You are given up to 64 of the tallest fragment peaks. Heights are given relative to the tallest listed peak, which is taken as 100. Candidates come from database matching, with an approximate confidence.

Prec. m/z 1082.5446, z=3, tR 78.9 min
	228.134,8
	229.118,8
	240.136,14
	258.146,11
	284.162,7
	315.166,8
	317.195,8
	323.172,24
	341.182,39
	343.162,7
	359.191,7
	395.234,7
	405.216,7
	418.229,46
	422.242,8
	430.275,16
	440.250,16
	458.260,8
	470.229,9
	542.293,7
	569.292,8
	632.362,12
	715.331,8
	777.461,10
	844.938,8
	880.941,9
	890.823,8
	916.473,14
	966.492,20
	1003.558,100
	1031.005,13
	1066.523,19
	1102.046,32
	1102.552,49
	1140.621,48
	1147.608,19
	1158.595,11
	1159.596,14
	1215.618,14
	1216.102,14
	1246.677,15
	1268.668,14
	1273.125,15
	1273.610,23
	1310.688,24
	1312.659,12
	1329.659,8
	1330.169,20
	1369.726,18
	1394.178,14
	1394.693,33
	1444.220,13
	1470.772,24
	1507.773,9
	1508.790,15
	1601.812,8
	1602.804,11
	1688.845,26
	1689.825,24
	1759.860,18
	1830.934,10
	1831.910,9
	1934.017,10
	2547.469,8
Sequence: GVTTVELDN(+0.98)LAAETAASMTTQHPEYALLAAR
Conf.: 0.65
Other possibilities: GVTTVELDNLAAETAASMTTQHPEYALLAAR picked at isotope +1 (confidence 0.35)
Marked peaks for the leading candidate: {"y3": 317.195, "y4": 430.275, "y7": 777.461, "y9": 1003.558, "y10": 1140.621, "y11": 1268.668, "y12": 1369.726, "y13": 1470.772, "y14": 1601.812, "y15": 1688.845, "y15^2+": 844.938, "y16": 1759.860, "y17": 1830.934, "y18^2+": 966.492, "y19^2+": 1031.005, "y20^2+": 1066.523, "y21^2+": 1102.046, "y22^2+": 1158.595, "y23^2+": 1216.102, "y24^2+": 1273.610, "y25^2+": 1330.169, "y26^2+": 1394.693, "y27^2+": 1444.220, "b3": 258.146, "b4": 359.191, "b5": 458.260, "b3-H2O": 240.136, "b4-H2O": 341.182, "b5-H2O": 440.250, "b6-H2O": 569.292, "int(VE)": 229.118, "y21^2+ M+1": 1102.552, "y14 M+1": 1602.804}

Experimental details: The sample was digested using trypsin. The fragments were produced by HCD.